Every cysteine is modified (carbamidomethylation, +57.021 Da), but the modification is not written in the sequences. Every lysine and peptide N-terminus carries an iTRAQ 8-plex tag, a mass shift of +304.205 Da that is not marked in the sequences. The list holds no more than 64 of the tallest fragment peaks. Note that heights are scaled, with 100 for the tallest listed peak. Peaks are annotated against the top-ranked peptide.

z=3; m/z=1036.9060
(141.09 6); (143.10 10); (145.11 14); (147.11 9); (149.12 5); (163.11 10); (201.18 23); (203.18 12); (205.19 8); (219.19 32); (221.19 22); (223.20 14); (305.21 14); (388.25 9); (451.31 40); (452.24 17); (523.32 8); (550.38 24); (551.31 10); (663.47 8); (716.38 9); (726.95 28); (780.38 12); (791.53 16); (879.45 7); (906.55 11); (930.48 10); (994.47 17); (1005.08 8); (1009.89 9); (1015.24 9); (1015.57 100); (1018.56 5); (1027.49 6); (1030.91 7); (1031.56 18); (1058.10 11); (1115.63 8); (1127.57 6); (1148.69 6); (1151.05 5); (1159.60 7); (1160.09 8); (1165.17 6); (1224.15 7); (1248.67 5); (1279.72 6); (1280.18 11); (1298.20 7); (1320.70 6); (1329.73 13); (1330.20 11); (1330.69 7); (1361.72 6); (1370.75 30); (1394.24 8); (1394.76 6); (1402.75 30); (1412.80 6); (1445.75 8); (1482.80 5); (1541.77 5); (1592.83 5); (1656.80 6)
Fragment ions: y1 at 451.31, y2 at 550.38, y3 at 663.47, y4 at 791.53, y5 at 906.55, y7++ at 726.95, y13++ at 1058.10, y14++ at 1115.63, y15++ at 1165.17, y17++ at 1279.72, b1 at 452.24, b2 at 551.31, b4 at 780.38, b5 at 879.45, b6 at 994.47, b11 at 1541.77, b12 at 1656.80, b15++ at 1159.60, b17++ at 1280.18, b4-CH4SO at 716.38, b6-CH4SO at 930.48, b18-H2O++ at 1320.70, a2 at 523.32, prec-CH4SO+++ at 1015.57, prec-H2O+++ at 1030.91, cleaved tag at 305.21
Peptide: M[+15.9949]VNDVDFSSLLDNKDQIVK (99%)
Modifications: oxidation on M1 | Formula: C115[13C]21H226N33[15N]3O43S | Monoisotopic mass: 3107.6941 Da | Error: +0.7 ppm | Explained intensity: 50% | Bond coverage: 12 of 18 | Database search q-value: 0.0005 | Source protein: Protein-S-isoprenylcysteine O-methyltransferase (PTTT1_LOCUS21258, A0A8J9X3M7) | Residues: 86-104 | Organism: Phaeodactylum tricornutum | Order not shown by the fragments: N3-D4, F7-L11, N13-K14

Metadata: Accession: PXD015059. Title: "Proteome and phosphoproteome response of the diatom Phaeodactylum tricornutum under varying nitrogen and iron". The sample under study is from Phaeodactylum tricornutum. Conditions of this sample: material: cells. The proteins underwent trypsin digestion. Acquisition instrument: LTQ Orbitrap Velos.